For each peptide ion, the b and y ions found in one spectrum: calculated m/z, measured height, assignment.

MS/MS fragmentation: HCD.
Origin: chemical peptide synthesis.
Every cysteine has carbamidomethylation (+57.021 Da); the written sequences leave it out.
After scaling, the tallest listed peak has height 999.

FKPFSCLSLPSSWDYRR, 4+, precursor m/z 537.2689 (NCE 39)
175.119	409	y1
247.645	198	y3^2+
276.171	57	b2
441.714	46	y6^2+
485.230	137	y7^2+
494.283	143	y3
533.757	999	y8^2+
590.299	147	y9^2+
609.310	37	y4
633.815	263	y10^2+
690.357	95	y11^2+
767.354	47	b6
813.888	43	y13^2+
880.439	36	b7
969.454	33	y7
1066.506	36	y8

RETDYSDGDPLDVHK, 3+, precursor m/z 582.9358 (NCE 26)
147.113	53	y1
251.616	6	b4^2+
284.172	76	y2
286.151	16	b2
333.148	37	b5^2+
354.706	999	y6^2+
376.664	77	b6^2+
383.240	53	y3
387.199	37	b3
412.219	85	y7^2+
434.178	37	b7^2+
440.730	123	y8^2+
462.688	56	b8^2+
498.267	98	y4
502.226	371	b4
520.202	36	b9^2+
541.759	64	y10^2+
568.728	40	b10^2+
611.351	104	y5
623.291	26	y11^2+
625.270	14	b11^2+
665.289	476	b5
682.784	22	b12^2+
708.404	879	y6
752.321	232	b6
800.847	55	b14^2+
823.431	76	y7
867.348	169	b7
880.452	130	y8
924.369	107	b8
995.479	107	y9
1039.396	557	b9
1082.511	31	y10
1364.560	10	b12
1463.629	10	b13

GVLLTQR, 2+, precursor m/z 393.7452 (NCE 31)
157.097	235	b2
175.119	153	y1
270.181	151	b3
303.178	65	y2
315.700	8	y5^2+
404.225	780	y3
517.309	806	y4
612.372	46	b6
630.393	999	y5

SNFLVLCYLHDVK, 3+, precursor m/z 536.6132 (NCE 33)
147.113	229	y1
181.108	6	y3^2+
202.082	999	b2
246.181	445	y2
349.151	251	b3
361.208	122	y3
387.711	9	y6^2+
462.235	37	b4
467.726	230	y7^2+
498.267	278	y4
524.268	390	y8^2+
561.303	11	b5
573.802	313	y9^2+
611.351	174	y5
630.344	135	y10^2+
703.879	83	y11^2+
774.414	301	y6
934.445	484	y7
1047.529	351	y8
1146.598	120	y9
1259.682	12	y10

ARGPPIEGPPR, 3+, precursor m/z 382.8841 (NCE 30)
175.119	316	y1
185.116	116	y3^2+
191.614	329	b4^2+
228.146	19	b2
240.140	554	b5^2+
272.172	223	y2
285.167	212	b3
369.224	215	y3
382.220	506	b4
383.216	233	y7^2+
426.246	999	y4
479.272	27	b5
555.289	924	y5
592.357	282	b6
668.373	85	y6
765.425	20	y7

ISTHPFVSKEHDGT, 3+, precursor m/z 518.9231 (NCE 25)
120.066	38	y1
177.087	15	y2
201.123	97	b2
342.179	20	b6^2+
387.175	34	y7^2+
429.173	12	y4
436.709	11	y8^2+
439.230	39	b4
510.243	26	y9^2+
558.215	26	y5
558.770	223	y10^2+
627.299	117	y11^2+
632.328	38	b11^2+
677.823	264	y12^2+
686.310	24	y6
689.841	51	b12^2+
718.352	52	b13^2+
721.339	999	y13^2+
773.342	75	y7
782.420	14	b7
869.452	10	b8
872.411	39	y8
1019.479	9	y9
1116.532	158	y10